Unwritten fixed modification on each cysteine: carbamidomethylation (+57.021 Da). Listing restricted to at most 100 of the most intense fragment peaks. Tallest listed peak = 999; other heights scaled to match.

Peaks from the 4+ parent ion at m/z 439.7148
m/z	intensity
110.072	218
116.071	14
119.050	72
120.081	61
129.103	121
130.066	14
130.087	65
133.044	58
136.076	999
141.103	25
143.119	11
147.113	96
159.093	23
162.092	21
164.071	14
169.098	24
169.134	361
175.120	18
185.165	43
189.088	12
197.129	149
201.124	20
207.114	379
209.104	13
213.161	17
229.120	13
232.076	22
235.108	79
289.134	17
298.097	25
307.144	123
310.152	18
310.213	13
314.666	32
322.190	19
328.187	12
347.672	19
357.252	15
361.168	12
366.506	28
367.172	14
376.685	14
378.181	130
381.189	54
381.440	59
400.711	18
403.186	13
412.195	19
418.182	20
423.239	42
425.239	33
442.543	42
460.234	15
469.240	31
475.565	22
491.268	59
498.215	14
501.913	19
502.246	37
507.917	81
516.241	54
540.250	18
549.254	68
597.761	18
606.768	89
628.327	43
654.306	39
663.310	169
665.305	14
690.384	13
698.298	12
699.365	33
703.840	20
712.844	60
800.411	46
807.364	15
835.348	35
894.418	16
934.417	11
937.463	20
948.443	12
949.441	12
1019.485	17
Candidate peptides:
  YAPVLDCHTAHIACK (prob. 0.99)
PTMs: only the fixed ones
Calculated monoisotopic mass: 1754.8232 Da
Precursor mass error: +3.9 ppm
Intensity explained: 86%
Protein: Elongation factor 1-alpha 1 (EEF1A1, P68104)
Protein positions: 357-371
Species: Homo sapiens
Measured neutral mass: 1754.830 Da
Order not shown by the fragments: Y1-A2
Fragment assignments: 147.113 y1 +K; 307.144 y2 +C; 378.181 y3 +A; 491.268 y4 +I; 628.327 y5 +H; 314.666 y5^2; 699.365 y6 +A; 800.411 y7 +T; 400.711 y7^2; 937.463 y8 +H; 469.240 y8^2; 549.254 y9^2 +C; 366.506 y9^3; 606.768 y10^2 +D; 663.310 y11^2 +L; 442.543 y11^3; 712.844 y12^2 +V; 475.565 y12^3; 507.917 y13^3 +P; 381.189 y13^4; 235.108 b2 +YA; 129.103 y1-18; 130.087 y1-17; 289.134 y2-18; 460.234 y8-18^2; 540.250 y9-18^2; 597.761 y10-18^2; 654.306 y11-18^2; 703.840 y12-18^2; 207.114 a2; 141.103 AP-28 internal; 169.098 AP internal; 169.134 PV-28 internal; 185.165 VL-28 internal; 197.129 PV internal; 201.124 LD-28 internal; 209.104 AH internal; 213.161 VL internal; 229.120 LD internal; 232.076 AC internal; 298.097 CH internal; 310.152 HTA internal; 310.213 PVL internal; 322.190 AHI internal; 328.187 VLD internal; 423.239 TAHI internal; 425.239 PVLD internal; 110.072 immonium H; 133.044 immonium C(cam); 136.076 immonium Y; 381.440 y13^4 M+1

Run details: Organism: Homo sapiens. Sample conditions: material: cells; extract: HLA class I bound peptides (immunoprecipitation); fraction: SCX fraction 3. The technique used to fragment the peptides was HCD.